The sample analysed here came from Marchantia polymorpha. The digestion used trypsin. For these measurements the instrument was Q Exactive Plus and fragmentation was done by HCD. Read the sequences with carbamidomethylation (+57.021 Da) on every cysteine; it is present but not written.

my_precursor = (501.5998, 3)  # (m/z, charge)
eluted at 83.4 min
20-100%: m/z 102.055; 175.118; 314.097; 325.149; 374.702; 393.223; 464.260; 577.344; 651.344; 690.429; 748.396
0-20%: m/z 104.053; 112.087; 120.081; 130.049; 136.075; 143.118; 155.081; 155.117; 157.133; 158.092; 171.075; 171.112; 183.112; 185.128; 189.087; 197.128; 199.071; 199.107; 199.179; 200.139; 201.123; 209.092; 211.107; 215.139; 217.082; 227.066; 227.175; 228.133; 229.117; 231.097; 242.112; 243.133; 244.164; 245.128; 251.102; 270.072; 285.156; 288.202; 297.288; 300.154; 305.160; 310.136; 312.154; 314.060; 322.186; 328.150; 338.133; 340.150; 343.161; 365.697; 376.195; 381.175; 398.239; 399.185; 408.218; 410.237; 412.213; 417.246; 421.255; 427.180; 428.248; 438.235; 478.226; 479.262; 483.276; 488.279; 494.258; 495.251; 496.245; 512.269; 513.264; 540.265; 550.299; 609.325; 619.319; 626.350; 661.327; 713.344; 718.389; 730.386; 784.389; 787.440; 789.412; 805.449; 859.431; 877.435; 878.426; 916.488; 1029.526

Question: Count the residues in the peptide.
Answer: Number of residues: 13.

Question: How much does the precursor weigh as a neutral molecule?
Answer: 1501.778 Da, which is the difference m/z − 1.00728 multiplied by 3.

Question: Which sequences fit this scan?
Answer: EVNIGIEPTEVFR 0.99

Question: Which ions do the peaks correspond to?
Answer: y6 = 748.40; y1 = 175.12; y5 = 651.34; a1 = 102.06; y6^2 = 374.70; b3-H2O = 325.15; y4 = 550.30; a2 = 201.12; y3 = 421.26; y2 = 322.19; y6-H2O = 730.39; b2-H2O = 211.11; imm. F = 120.08; y7-H2O = 859.43; y2-NH3 = 305.16; b5 = 513.26; b3 = 343.16; b5-H2O = 495.25; b2 = 229.12; internal-NIG = 285.16; b4-H2O = 438.24; y1-NH3 = 158.09; internal-GIE = 300.15; y9-H2O = 1029.53; y7 = 877.44; internal-EPT = 328.15; y6-H2O^2 = 365.70; internal-EPT-H2O = 310.14; internal-NIGI = 398.24; imm. R-NH3 = 112.09; b6 = 626.35; b6-NH3 = 609.33

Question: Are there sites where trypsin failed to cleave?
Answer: Missed cleavages: none.

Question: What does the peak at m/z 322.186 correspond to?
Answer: That's y2 at m/z 322.186, in other words the last 2 residues (FR), charge 1+.